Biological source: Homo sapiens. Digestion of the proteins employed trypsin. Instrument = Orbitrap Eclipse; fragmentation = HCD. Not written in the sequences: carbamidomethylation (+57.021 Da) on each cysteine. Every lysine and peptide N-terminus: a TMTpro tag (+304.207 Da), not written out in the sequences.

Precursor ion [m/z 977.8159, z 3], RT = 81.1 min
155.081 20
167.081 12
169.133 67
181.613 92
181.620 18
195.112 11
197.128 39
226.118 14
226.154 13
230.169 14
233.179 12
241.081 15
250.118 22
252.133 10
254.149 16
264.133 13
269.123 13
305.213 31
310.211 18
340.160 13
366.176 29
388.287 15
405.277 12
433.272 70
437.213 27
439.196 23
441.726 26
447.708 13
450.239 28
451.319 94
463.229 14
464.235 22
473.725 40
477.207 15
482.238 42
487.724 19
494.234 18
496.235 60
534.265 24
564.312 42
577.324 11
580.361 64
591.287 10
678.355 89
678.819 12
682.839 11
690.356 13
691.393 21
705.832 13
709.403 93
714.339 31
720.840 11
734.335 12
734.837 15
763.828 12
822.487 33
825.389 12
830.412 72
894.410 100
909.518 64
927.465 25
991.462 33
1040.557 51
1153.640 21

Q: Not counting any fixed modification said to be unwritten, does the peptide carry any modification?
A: Yes. The peptide carries the following: oxidation on M4 and phosphorylation on S5.

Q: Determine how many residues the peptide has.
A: The peptide is 21 residues long.

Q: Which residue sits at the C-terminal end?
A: The residue is lysine (K).

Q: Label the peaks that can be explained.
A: [(894.410, "b5-H3PO4"), (451.319, "y1"), (709.403, "y3"), (678.355, "b3"), (433.272, "b1"), (169.133, "int. PV-CO"), (580.361, "y2"), (909.518, "y5"), (1040.557, "y6"), (564.312, "b2"), (197.128, "int. PV"), (991.462, "b6-H3PO4"), (822.487, "y4"), (305.213, "intact tag"), (366.176, "int. PPGN"), (437.213, "int. PPGNA"), (534.265, "int. PPPGNA"), (691.393, "y3-H2O"), (1153.640, "y7"), (155.081, "int. PG"), (310.211, "int. PVI"), (494.234, "int. PPGNAG"), (254.149, "int. GPV"), (226.118, "int. AGP"), (463.229, "int. PPPGN"), (269.123, "int. PGN"), (340.160, "int. PGNA"), (405.277, "a1"), (825.389, "b4"), (577.324, "y7²⁺"), (195.112, "int. PP"), (252.133, "int. PPG")]

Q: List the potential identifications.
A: QMNM[+15.9949]S[+79.9663]PPPGNAGPVIMSIEEK
Estimated probability: 99%

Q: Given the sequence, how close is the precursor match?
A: From the calculated m/z, 977.8152, an error of +0.7 ppm follows.

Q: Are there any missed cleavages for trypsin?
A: Count: 0.